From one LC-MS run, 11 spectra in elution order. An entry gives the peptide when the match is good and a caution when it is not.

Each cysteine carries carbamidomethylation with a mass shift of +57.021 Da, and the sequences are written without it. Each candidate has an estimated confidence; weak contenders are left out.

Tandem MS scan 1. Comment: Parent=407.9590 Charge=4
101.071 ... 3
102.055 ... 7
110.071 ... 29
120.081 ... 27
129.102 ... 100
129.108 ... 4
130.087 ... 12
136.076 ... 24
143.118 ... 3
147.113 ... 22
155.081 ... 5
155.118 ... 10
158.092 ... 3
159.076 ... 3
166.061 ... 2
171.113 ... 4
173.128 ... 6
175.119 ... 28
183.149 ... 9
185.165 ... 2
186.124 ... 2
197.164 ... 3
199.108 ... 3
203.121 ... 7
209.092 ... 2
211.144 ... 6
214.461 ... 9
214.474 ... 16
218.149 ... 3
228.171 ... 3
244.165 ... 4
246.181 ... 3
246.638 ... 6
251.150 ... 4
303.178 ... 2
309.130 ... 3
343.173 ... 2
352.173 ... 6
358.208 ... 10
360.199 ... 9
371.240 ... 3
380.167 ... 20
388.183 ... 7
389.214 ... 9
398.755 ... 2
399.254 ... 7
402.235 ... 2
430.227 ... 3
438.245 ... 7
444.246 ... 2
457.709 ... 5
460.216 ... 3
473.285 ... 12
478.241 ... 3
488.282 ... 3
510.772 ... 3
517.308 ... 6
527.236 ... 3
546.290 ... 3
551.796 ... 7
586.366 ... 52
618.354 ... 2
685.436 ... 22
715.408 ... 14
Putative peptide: HGGGAFSGKDPSK[Methyl]VDR
Posterior probability: 25%
Other candidates: HGGGAFSGKDPSKVD[Methyl]R (prob. 5%)
The peaks do not settle the modification site.
Observed mass: 1627.807 Da
Marked peaks, taking the likeliest candidate: 175.119 [y1] | 389.214 [y3] | 618.354 [y5] | 715.408 [y6] | 358.208 [y6 2+] | 551.796 [y10 2+] | 309.130 [b4] | 380.167 [b5] | 527.236 [b6] | 457.709 [b10 2+] | 158.092 [y1-NH3] | 352.173 [a5] | 388.183 [internal-SGKD] | 444.246 [internal-SK[Methyl]VD] | 110.071 [imm(H)] | 120.081 [imm(F)]

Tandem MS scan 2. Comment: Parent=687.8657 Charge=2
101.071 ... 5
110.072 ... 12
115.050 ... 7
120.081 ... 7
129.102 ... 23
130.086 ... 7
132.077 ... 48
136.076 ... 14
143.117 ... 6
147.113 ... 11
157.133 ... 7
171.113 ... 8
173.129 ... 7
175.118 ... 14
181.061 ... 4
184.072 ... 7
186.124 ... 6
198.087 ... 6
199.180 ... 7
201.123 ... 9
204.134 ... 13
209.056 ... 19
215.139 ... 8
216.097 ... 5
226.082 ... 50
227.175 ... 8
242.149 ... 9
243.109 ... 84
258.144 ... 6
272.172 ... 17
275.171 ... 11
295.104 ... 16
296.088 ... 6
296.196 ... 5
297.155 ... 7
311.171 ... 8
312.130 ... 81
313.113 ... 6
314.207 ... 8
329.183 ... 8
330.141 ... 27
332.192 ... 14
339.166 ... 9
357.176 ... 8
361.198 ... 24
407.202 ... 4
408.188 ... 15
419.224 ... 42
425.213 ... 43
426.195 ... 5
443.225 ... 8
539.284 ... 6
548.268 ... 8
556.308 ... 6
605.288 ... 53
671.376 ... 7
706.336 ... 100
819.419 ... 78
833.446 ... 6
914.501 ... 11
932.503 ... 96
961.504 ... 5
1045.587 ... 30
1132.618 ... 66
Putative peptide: not identified
Observed mass: 1373.717 Da

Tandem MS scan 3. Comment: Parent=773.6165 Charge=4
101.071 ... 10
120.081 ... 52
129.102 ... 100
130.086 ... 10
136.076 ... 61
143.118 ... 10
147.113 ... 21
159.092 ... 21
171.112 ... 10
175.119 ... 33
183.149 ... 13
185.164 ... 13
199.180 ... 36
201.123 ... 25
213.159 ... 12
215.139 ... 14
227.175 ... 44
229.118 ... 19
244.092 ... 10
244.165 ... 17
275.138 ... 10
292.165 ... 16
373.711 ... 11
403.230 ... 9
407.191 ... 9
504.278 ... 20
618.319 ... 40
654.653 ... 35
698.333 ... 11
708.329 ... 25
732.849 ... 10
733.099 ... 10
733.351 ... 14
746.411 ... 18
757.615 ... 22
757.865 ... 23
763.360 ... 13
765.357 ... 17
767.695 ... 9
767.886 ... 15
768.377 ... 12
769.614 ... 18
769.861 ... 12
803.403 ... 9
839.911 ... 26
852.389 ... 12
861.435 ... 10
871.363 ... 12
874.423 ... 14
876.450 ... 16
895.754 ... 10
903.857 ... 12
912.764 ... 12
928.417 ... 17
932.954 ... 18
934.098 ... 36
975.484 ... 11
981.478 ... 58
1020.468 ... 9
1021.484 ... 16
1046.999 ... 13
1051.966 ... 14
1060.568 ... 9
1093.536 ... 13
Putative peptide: YKDLQDIIAILGM[Oxidation]DELSEEDKNTVER and a calcium ion in place of two protons (+37.947 Da), position not fixed by the fragments
Posterior probability: 90%
Observed mass: 3090.437 Da
Marked peaks: 175.119 [y1] | 403.230 [y3] | 504.278 [y4] | 618.319 [y5] | 746.411 [y6] | 373.711 [y6 2+] | 861.435 [y7] | 1051.966 [y18 2+] | 895.754 [y23 3+] | 934.098 [y24 3+] | 732.849 [y25 4+] | 292.165 [b2] | 407.191 [b3] | 763.360 [b6] | 876.450 [b7] | 1060.568 [b9] | 803.403 [b14 2+] | 275.138 [b2-NH3] | 757.615 [prec-CH4SO 4+] | 101.071 [imm(Q)] | 136.076 [imm(Y)] | 733.099 [y25 4+ M+1] | 733.351 [y25 4+ M+2] | 757.865 [prec-CH4SO 4+ M+1]

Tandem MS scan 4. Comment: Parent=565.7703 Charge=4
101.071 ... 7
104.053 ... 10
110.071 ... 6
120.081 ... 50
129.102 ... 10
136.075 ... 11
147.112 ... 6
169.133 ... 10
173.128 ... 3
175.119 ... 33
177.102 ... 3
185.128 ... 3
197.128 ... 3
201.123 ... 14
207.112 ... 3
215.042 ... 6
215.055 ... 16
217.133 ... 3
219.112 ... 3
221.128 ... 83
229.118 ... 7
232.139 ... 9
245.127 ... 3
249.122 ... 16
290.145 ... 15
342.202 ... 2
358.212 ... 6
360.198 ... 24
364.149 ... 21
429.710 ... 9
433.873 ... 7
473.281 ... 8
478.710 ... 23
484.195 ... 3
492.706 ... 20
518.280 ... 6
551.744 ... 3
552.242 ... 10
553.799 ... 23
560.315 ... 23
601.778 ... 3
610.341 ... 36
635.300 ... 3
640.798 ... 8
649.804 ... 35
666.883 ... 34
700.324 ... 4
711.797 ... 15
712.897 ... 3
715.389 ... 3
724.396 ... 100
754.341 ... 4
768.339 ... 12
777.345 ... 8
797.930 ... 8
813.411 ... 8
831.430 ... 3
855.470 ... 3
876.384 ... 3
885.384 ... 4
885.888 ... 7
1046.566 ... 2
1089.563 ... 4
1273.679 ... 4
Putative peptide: ETDKPFLMPVEDIFSIQGR with a calcium ion in place of two protons (+37.947 Da) (unlocalised)
Posterior probability: 90%
Observed mass: 2259.052 Da
Marked peaks: 175.119 [y1] | 232.139 [y2] | 360.198 [y3] | 473.281 [y4] | 560.315 [y5] | 551.744 [y9 2+] | 649.804 [y11 2+] | 831.430 [b7] | 777.345 [b13 2+] | 640.798 [y11-H2O 2+] | 700.324 [b6-H2O] | 813.411 [b7-H2O] | 711.797 [b12-H2O 2+] | 768.339 [b13-H2O 2+] | 885.384 [b15-H2O 2+] | 885.888 [b15-NH3 2+] | 358.212 [internal-PFL] | 101.071 [imm(Q)] | 104.053 [imm(M)] | 120.081 [imm(F)]

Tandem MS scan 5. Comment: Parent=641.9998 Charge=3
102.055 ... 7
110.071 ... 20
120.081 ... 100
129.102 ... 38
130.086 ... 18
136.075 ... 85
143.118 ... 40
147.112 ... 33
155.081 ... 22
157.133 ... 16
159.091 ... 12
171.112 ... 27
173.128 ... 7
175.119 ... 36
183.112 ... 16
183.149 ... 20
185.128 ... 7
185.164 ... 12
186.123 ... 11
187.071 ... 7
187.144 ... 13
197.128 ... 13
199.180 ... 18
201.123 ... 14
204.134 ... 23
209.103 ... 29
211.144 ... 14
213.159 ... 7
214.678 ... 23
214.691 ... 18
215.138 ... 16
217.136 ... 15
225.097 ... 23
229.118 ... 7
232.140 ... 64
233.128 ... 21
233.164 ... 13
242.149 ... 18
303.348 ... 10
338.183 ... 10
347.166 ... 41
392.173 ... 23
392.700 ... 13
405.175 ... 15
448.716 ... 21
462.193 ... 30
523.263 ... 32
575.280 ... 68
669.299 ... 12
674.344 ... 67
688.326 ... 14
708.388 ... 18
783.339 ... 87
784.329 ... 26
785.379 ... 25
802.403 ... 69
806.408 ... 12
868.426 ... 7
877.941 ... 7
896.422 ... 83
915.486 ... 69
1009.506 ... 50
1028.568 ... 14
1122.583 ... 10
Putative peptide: unknown
Observed mass: 1922.978 Da

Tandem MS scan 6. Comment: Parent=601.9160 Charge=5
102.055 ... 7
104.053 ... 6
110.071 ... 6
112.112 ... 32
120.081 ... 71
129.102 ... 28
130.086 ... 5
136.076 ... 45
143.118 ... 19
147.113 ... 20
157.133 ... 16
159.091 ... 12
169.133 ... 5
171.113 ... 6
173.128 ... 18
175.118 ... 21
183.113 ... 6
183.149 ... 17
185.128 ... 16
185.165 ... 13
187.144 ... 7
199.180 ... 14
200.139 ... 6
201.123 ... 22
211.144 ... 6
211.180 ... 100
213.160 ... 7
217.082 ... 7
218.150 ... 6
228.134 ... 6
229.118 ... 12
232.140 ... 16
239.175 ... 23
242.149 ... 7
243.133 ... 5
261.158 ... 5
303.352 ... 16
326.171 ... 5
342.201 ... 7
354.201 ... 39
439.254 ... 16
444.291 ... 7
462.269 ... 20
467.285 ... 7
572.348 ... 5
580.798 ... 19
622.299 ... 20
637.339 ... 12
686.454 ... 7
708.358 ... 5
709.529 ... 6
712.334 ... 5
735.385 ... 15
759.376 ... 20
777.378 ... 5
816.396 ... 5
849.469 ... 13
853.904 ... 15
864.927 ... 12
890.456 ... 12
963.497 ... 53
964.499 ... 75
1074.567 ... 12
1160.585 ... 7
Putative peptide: unknown
Observed mass: 3004.544 Da

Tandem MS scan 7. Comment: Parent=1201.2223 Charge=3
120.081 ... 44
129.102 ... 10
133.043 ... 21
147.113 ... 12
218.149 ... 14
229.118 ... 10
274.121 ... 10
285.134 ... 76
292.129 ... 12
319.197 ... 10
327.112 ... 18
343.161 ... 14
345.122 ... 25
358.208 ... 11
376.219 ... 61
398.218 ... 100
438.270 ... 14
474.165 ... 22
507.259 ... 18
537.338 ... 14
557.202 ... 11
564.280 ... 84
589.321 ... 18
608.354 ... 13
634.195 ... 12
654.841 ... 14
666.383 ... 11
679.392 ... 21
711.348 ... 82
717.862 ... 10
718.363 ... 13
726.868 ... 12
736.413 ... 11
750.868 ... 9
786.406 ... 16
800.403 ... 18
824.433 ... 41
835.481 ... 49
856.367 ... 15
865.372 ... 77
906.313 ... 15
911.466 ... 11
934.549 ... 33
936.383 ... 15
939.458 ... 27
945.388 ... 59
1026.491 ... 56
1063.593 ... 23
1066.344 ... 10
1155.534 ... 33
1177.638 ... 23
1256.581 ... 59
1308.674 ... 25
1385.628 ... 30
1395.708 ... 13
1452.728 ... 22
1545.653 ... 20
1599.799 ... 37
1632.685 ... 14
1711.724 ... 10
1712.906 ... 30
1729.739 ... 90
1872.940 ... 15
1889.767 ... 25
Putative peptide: unassigned
Observed mass: 3600.645 Da

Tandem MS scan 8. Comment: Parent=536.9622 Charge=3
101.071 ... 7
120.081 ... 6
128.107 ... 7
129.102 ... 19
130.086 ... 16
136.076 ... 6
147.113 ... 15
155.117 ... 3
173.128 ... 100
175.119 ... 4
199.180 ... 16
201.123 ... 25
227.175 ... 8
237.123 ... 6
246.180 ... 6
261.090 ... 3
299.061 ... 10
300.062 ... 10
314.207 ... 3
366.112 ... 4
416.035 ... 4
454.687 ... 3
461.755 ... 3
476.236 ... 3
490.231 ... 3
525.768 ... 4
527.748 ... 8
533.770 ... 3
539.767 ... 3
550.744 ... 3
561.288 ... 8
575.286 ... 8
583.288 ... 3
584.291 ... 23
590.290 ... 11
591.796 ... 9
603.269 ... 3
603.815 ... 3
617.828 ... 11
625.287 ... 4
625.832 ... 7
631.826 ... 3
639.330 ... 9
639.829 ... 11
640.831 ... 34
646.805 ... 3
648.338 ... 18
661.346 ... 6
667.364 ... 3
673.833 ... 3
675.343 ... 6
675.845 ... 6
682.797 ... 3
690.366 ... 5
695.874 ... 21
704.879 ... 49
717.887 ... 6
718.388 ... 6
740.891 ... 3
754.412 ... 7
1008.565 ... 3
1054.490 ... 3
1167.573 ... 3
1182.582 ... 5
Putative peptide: TVIIMELINNVALK plus a calcium ion in place of two protons (+37.947 Da), site not determined
Posterior probability: 40%
Observed mass: 1607.865 Da
Marked peaks: 147.113 [y1] | 1182.582 [y10] | 591.796 [y10 2+] | 648.338 [y11 2+] | 704.879 [y12 2+] | 754.412 [y13 2+] | 201.123 [b2] | 314.207 [b3] | 129.102 [y1-H2O] | 130.086 [y1-NH3] | 583.288 [y10-NH3 2+] | 639.330 [y11-H2O 2+] | 639.829 [y11-NH3 2+] | 695.874 [y12-H2O 2+] | 173.128 [a2] | 199.180 [internal-II-CO] | 227.175 [internal-II]

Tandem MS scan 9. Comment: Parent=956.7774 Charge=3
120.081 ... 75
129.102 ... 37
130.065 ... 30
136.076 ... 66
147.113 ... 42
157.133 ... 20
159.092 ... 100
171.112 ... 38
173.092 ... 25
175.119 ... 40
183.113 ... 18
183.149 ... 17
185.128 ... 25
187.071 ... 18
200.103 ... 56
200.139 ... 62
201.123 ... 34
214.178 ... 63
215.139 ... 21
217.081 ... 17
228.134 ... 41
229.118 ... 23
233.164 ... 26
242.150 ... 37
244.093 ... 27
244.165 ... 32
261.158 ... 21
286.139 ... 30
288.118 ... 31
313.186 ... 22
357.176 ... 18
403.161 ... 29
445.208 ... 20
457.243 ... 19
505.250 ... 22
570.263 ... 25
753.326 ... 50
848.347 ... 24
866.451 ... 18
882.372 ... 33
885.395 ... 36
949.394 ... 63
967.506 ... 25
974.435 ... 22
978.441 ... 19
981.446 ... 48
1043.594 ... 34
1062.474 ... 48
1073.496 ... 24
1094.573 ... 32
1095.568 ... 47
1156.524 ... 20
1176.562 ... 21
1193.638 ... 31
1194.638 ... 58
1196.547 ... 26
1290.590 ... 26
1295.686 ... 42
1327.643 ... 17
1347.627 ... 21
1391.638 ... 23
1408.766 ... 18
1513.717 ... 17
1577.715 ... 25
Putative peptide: VAAESSTGTWTTVWTDLLTDM[Oxidation]EFYK
Posterior probability: 90%
Bond coverage: 10 of 24
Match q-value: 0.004
Observed mass: 2867.310 Da
Cleavage: one end was not made by the enzyme
Order not shown by the fragments: V1-A2, E4-V13, D16-L17, D20-E22, F23-Y24
Marked peaks: 147.113 [y1] | 457.243 [y3] | 848.347 [y6] | 949.394 [y7] | 1062.474 [y8] | 1290.590 [y10] | 1391.638 [y11] | 1577.715 [y12] | 171.112 [b2] | 242.150 [b3] | 129.102 [y1-H2O] | 885.395 [y7-CH4SO] | 1327.643 [y11-CH4SO] | 1513.717 [y12-CH4SO] | 1073.496 [b11-H2O] | 288.118 [internal-AES] | 403.161 [internal-WTD] | 120.081 [imm(F)] | 136.076 [imm(Y)] | 159.092 [imm(W)]

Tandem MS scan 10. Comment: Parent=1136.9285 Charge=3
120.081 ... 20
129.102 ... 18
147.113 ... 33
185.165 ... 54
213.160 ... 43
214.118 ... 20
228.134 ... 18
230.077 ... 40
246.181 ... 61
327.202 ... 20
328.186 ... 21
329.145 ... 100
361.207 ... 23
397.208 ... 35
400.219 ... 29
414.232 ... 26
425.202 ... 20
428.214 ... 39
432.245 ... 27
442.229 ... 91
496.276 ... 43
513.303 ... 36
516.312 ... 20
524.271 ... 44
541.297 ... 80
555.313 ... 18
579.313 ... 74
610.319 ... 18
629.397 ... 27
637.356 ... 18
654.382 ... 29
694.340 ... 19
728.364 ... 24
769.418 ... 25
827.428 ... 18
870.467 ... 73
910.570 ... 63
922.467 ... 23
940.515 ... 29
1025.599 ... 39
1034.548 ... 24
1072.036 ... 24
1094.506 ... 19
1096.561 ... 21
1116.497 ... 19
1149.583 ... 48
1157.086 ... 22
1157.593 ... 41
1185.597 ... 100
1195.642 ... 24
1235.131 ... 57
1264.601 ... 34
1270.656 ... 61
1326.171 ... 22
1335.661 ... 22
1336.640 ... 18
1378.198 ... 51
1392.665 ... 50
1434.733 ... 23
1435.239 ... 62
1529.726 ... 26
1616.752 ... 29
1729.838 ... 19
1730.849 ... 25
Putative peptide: LVDNVLSQAVGGISNVILSHGAN[Deamidated]DINLDFADVK
Posterior probability: 98%
Bond coverage: 23 of 32
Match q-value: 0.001
Observed mass: 3407.764 Da
Order not shown by the fragments: L1-V2, S7-Q8, G12-I13, S14-I17, G21-A22, I25-L27
Marked peaks: 147.113 [y1] | 246.181 [y2] | 361.207 [y3] | 432.245 [y4] | 579.313 [y5] | 694.340 [y6] | 1034.548 [y9] | 1149.583 [y10] | 1264.601 [y11] | 1392.665 [y13] | 1529.726 [y14] | 1616.752 [y15] | 1729.838 [y16] | 1072.036 [y20 2+] | 1157.086 [y22 2+] | 1185.597 [y23 2+] | 1235.131 [y24 2+] | 1270.656 [y25 2+] | 1378.198 [y27 2+] | 1434.733 [y28 2+] | 213.160 [b2] | 328.186 [b3] | 442.229 [b4] | 541.297 [b5] | 654.382 [b6] | 940.515 [b9] | 129.102 [y1-H2O] | 414.232 [y4-H2O] | 1326.171 [y26-NH3 2+] | 425.202 [b4-NH3] | 524.271 [b5-NH3] | 637.356 [b6-NH3] | 185.165 [a2] | 513.303 [a5] | 214.118 [internal-NV] | 228.134 [internal-IN] | 230.077 [internal-DN] | 327.202 [internal-NVL] | 329.145 [internal-VDN] | 400.219 [internal-LSQA] | 428.214 [internal-VDNV] | 120.081 [imm(F)] | 1157.593 [y22 2+ M+1] | 1435.239 [y28 2+ M+1] | 1730.849 [y16 M+1]

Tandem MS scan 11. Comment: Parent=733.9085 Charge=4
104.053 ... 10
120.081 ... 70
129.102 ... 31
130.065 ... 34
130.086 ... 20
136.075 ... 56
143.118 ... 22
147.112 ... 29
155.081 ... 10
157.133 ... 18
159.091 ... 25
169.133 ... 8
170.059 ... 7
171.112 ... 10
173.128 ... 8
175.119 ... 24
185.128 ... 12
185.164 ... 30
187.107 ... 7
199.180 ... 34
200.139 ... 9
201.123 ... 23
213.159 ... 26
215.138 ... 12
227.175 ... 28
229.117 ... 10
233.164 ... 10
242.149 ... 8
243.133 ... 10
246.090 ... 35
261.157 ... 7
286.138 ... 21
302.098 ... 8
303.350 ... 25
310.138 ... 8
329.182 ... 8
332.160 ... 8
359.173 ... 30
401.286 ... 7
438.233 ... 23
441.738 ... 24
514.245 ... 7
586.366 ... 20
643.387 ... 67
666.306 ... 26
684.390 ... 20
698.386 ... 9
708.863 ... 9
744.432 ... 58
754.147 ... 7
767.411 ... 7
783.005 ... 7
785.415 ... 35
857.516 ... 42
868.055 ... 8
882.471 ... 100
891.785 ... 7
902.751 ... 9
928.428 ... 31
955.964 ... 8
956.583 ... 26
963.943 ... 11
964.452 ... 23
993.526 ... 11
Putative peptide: LVLEQTPPDLAGDIVEN[Deamidated]GIVLTGGGALIR picked at isotope +1
Posterior probability: 85%
Bond coverage: 10 of 28
Observed mass: 2931.605 Da (M+1 peak)
Order not shown by the fragments: L1-V2, L3-T6, P7-D9, L10-I19, G24-A26
Marked peaks: 175.119 [y1] | 401.286 [y3] | 586.366 [y6] | 643.387 [y7] | 744.432 [y8] | 857.516 [y9] | 956.583 [y10] | 213.159 [b2] | 684.390 [b6] | 993.526 [b9] | 185.164 [a2] | 242.149 [internal-LAG] | 286.138 [internal-GDI] | 302.098 [internal-EN[Deamidated]G] | 310.138 [internal-PPD] | 329.182 [internal-LTGG]

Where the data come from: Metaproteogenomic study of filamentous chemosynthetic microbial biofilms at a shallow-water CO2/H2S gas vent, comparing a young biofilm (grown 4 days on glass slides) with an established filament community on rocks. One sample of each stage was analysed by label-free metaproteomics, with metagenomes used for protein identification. The sample: organism: microbial mat metagenome (Epsilon- and Gammaproteobacteria); material: filamentous microbial biofilm; setting: shallow-water marine gas vent, about 3 m depth; extract: total protein, Laemmli buffer and urea, in-gel trypsin digest; method: label-free nanoLC-MS/MS, C18, Q Exactive HF, data-dependent acquisition. Digestion of the proteins employed trypsin.